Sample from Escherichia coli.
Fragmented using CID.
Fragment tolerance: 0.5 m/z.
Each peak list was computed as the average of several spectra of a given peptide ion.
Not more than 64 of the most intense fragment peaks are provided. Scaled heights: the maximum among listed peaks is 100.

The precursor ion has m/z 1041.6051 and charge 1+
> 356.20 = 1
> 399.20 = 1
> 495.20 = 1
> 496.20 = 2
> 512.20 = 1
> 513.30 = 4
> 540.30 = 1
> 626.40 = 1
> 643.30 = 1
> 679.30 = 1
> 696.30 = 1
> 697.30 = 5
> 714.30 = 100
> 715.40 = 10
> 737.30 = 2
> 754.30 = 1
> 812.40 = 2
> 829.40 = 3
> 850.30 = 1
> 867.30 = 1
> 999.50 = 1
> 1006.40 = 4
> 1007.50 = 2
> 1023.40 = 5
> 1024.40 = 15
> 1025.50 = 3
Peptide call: LVDAINQLR [99%]
PTMs: none | Monoisotopic mass: 1040.5978 Da | Matched intensity: 75% | Cleavages seen: 2 of 8 | Taxon: Escherichia coli
Peaks accounted for: y6 (714.30), y6 isotope (715.40), y7 (829.40), precursor-NH3 (1024.40)